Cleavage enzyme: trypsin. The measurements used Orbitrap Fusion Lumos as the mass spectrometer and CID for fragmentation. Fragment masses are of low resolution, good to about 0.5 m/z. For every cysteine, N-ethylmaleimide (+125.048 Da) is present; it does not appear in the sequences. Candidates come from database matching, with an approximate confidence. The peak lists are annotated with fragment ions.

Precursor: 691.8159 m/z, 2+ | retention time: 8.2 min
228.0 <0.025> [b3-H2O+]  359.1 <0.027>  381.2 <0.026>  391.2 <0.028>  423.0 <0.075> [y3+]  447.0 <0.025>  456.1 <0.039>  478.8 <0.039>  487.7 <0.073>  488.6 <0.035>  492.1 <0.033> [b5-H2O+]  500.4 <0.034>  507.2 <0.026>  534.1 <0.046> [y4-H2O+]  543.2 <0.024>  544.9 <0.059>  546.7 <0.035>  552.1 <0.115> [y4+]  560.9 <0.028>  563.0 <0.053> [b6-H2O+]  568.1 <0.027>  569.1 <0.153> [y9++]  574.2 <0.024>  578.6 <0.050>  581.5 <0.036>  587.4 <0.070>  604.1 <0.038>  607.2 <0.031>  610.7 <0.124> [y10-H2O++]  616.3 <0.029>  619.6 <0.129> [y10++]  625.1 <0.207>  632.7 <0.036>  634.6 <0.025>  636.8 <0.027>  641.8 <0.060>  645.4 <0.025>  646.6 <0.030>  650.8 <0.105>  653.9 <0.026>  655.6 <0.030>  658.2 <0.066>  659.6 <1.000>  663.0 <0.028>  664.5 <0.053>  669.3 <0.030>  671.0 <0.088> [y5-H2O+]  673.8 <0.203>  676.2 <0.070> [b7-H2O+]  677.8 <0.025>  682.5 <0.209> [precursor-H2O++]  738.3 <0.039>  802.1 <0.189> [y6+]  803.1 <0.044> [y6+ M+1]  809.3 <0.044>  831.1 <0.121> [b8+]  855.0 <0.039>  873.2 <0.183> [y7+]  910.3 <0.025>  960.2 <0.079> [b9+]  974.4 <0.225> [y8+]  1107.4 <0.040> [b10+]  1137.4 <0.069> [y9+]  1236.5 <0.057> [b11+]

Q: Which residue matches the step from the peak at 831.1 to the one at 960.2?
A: A residue mass of 129.0, that of glutamate (E), matches the observed gap of 129.1.

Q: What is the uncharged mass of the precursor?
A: Neutral mass: 1381.617 Da; formula: (m/z − 1.00728) × 2.

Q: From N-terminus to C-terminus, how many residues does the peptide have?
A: The peptide has 12 residues.

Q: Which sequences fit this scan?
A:
- GSTYTALHEM(ox)EK | 0.99